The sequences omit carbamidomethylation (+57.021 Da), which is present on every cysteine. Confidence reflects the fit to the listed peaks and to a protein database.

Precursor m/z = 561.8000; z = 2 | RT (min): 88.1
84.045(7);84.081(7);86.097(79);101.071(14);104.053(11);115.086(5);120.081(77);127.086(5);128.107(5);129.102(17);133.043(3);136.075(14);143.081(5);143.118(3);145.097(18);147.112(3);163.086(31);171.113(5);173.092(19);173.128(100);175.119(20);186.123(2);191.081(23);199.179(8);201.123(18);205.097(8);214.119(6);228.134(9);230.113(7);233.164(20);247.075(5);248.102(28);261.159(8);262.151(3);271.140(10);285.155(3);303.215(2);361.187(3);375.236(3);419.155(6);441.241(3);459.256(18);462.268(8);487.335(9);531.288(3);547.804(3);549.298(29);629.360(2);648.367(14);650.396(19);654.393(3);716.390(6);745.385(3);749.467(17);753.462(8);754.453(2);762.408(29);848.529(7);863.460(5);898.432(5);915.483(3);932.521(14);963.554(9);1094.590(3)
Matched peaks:
imm. L/I	86.097
imm. F	120.081
internal GL-CO	143.118
a1	163.086
internal GL	171.113
internal SI-CO	173.128
y1	175.119
internal NV-CO	186.123
b1	191.081
internal SI	201.123
internal NV	214.119
internal LN	228.134
b2	248.102
y2	262.151
internal GLN	285.155
b3	361.187
y3	375.236
y4	462.268
y5-H2O	531.288
y5	549.298
y6	648.367
y7-NH3	745.385
y7	762.408
y9-NH3	915.483
y9	932.521
Best candidate: (carb)-FGLNVSSISR, 0.99
Modified residues: carbamylation on the N-terminus; Elemental formula: C48H79N15O16; Theoretical neutral mass: 1121.5829 Da; Backbone bonds with an ion: 9 of 9; Neutral mass: 1121.585 Da; Order taken from the database: none

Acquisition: Organism(s): Homo sapiens. Sample details: material: cultured cells; fraction: HILIC fraction 10. The proteins were cleaved with trypsin. For these spectra the fragmentation method was HCD.